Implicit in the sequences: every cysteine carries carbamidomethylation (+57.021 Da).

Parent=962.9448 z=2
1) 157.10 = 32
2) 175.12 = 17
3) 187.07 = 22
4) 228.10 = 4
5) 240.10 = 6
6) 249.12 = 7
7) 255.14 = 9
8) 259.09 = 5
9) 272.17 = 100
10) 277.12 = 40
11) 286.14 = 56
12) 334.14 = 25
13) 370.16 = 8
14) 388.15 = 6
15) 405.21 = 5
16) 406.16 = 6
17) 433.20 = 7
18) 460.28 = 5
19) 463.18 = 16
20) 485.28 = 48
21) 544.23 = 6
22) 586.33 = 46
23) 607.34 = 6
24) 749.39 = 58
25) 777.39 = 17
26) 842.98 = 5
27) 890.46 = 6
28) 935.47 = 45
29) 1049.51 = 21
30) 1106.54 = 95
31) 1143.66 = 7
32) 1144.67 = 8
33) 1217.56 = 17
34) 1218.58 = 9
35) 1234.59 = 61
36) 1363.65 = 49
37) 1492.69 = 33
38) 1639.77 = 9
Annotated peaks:
272.17 y2
1106.54 y10
1234.59 y11
749.39 y7
286.14 b3
1363.65 y12
485.28 y5
586.33 y6
935.47 y8
277.12 internal-EF
1492.69 y13
157.10 b2
334.14 internal-GEF
187.07 internal-GE
1049.51 y9
175.12 y1
1217.56 y11-NH3
463.18 internal-GEFE
255.14 y2-NH3
1639.77 y14
433.20 b4
249.12 internal-EF-CO
406.16 internal-EFE
388.15 internal-EFE-H2O
405.21 a4
259.09 internal-EE
Top candidate: VGEFEEQGNWYTGGVPR
Chance of being right: 0.99
Mods: none
Elemental formula: C86H121N23O28
Calculated mass: 1923.8751 Da
Intensity explained: 90%
Backbone bonds with an ion: 13 of 16
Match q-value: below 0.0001
Protein's organism: Caulobacter vibrioides

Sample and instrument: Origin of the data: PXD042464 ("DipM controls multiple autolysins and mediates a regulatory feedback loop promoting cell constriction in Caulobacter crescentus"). The sample was obtained from Caulobacter vibrioides. Experimental condition: strain: NA1000 derivative; material: cells; extract: anti-FLAG co-immunoprecipitation after formaldehyde crosslinking. The proteins were cleaved with trypsin. Note that the data were acquired on Q Exactive Plus with HCD fragmentation.